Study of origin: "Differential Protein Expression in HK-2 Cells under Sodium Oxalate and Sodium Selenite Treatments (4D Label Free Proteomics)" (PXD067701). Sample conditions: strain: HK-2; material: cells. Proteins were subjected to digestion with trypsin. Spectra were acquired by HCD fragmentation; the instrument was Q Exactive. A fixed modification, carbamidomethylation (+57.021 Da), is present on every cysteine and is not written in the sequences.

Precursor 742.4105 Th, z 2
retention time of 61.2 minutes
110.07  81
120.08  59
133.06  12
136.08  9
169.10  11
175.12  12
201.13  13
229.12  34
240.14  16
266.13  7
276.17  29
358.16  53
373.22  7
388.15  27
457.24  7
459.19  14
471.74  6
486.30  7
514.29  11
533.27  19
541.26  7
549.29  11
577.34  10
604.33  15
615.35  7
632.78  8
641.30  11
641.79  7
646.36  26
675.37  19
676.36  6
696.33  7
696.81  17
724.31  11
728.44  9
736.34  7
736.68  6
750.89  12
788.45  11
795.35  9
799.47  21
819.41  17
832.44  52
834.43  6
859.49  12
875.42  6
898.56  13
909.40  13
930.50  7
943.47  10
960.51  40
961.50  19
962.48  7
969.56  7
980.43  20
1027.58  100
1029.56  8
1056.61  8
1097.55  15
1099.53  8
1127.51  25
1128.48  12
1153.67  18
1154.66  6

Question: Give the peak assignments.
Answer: 175.12 -> y1 +R; 604.33 -> y5; 675.37 -> y6 +A; 788.45 -> y7 +I; 859.49 -> y8 +A; 1027.58 -> y10 +PA; 514.29 -> y10++; 229.12 -> b2 +VE; 358.16 -> b3 +E; 457.24 -> b4 +V; 201.13 -> a2; 240.14 -> int. PAA; 120.08 -> imm F

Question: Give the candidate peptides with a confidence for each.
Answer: VEEVPAAIAPFQGR (confidence 0.99)

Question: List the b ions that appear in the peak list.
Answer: b2, b3 and b4.

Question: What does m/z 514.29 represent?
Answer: You are looking at y10++ at m/z 514.29, which corresponds to the last 10 residues (PAAIAPFQGR), charge 2+.

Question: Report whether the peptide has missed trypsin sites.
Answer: None present.

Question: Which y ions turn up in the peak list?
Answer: y1, y5, y6, y7, y8 and y10.